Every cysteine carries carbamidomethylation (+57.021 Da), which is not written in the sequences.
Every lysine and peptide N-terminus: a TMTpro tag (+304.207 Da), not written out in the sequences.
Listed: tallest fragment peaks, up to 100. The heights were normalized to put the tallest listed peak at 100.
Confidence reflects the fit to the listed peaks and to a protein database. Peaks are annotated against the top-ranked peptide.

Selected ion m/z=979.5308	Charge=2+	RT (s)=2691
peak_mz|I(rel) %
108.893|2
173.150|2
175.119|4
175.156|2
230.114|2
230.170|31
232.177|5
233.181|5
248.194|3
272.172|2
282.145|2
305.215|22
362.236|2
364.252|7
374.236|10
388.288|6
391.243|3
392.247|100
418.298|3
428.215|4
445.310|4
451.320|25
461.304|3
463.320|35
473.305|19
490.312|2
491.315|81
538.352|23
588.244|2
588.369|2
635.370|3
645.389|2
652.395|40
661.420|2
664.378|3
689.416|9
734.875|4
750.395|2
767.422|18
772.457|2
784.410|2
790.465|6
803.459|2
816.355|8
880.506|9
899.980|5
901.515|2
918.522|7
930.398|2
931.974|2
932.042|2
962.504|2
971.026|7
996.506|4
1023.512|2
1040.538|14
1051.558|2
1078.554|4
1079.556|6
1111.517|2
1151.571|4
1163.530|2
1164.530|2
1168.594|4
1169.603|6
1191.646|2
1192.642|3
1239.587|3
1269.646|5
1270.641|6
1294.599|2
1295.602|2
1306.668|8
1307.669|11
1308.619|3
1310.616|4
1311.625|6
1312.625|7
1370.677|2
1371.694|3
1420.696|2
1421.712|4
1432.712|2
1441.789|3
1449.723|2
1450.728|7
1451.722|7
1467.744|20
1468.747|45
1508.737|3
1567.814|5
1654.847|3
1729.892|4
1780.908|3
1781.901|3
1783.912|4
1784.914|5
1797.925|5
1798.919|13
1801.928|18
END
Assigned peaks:
y1 +K: 451.320
y2 +S: 538.352
y3 +N: 652.395
y4 +D: 767.422
y5 +L: 880.506
y6 +C: 1040.538
y7 +Q: 1168.594
y8 +T: 1269.646
y10 +PT: 1467.744
b1 +S: 392.247
b2 +V: 491.315
b3 +P: 588.369
b4 +T: 689.416
b5 +T: 790.465
b6 +Q: 918.522
b7 +C: 1078.554
b8 +L: 1191.646
b9 +D: 1306.668
b10 +N: 1420.696
y3-NH3: 635.370
y4-NH3: 750.395
y6-NH3: 1023.512
y7-NH3: 1151.571
y10-H2O: 1449.723
y10-NH3: 1450.728
b2-H2O: 473.305
b5-H2O: 772.457
a1: 364.252
a2: 463.320
a4: 661.420
TQ internal: 230.114
PTTQ internal: 428.215
PTTQC internal: 588.244
intact tag: 305.215
y7 isotope: 1169.603
b8 isotope: 1192.642
y8 isotope: 1270.641
b9 isotope: 1307.669
y10-NH3 isotope: 1451.722
Sequence: SVPTTQCLDNSK - 99%
PTMs: only the fixed ones
Molecular formula: C70[13C]14H142N18[15N]4O28S
Matched intensity: 63%
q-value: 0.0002
Protein match: Proliferation marker protein Ki-67 (MKI67, P46013)
Neutral mass: 1957.047 Da
Order not fixed by the main ion series: none

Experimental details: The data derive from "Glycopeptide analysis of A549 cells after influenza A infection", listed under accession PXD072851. Recorded for this sample: organism: Homo sapiens; influenza A virus; strain: A549; material: cells; fraction: F14. Digest: trypsin. These are HCD spectra.